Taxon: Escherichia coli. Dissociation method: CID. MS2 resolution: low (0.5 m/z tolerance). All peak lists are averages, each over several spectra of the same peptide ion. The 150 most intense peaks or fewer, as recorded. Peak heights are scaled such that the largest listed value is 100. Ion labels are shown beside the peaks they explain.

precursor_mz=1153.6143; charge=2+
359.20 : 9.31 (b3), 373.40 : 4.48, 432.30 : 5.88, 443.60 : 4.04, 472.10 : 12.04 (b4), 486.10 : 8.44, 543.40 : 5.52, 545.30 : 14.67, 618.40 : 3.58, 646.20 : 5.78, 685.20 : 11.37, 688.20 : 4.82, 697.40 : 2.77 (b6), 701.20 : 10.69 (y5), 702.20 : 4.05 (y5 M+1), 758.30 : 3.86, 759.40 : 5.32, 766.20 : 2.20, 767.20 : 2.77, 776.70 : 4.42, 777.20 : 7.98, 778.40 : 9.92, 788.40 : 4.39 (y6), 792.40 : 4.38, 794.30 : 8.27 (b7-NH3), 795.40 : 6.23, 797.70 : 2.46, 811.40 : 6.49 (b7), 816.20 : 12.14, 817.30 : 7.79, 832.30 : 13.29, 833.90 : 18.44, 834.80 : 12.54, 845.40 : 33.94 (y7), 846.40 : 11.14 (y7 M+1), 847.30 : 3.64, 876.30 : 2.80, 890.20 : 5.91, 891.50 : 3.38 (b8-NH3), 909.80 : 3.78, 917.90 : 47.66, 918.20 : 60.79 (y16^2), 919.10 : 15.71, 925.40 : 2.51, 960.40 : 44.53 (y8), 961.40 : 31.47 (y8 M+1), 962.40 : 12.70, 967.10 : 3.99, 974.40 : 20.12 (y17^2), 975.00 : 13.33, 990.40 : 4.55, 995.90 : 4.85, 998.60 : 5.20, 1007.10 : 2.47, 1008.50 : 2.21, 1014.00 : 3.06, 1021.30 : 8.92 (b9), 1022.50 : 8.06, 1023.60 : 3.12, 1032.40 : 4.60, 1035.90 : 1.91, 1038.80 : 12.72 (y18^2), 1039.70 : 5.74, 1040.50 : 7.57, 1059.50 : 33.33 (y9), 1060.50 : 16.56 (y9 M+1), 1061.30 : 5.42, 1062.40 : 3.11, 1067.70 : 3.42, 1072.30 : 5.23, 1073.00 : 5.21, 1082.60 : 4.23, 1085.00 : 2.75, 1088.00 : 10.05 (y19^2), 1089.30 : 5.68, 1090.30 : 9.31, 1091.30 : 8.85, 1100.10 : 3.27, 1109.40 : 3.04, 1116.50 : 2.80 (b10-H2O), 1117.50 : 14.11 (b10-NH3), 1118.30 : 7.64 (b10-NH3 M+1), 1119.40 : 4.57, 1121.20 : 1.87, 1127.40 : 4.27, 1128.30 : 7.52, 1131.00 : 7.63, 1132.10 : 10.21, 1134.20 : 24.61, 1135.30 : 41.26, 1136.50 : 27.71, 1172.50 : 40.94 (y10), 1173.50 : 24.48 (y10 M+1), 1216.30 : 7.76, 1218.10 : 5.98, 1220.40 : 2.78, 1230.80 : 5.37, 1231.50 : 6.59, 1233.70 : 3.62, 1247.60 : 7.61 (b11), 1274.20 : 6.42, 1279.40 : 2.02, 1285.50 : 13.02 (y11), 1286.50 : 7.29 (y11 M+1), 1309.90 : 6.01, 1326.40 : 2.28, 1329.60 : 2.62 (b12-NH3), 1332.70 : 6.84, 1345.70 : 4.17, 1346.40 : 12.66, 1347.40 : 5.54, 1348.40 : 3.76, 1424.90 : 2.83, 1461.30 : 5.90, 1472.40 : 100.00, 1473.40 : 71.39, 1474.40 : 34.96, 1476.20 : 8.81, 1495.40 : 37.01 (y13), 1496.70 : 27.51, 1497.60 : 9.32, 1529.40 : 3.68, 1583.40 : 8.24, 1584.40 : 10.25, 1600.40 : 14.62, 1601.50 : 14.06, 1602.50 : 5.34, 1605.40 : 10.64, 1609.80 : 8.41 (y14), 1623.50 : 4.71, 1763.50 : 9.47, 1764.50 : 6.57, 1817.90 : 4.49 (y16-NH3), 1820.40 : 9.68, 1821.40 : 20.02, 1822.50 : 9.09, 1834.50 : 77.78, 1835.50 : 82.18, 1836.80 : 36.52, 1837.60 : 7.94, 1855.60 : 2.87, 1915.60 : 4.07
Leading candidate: MVQIPQNPLILVDGSSYLYR
Est. probability: 99%
PTMs: none
Explained intensity: 30%
Organism: Escherichia coli
Order taken from the database: P5-Q6, P8-L9, S16-R20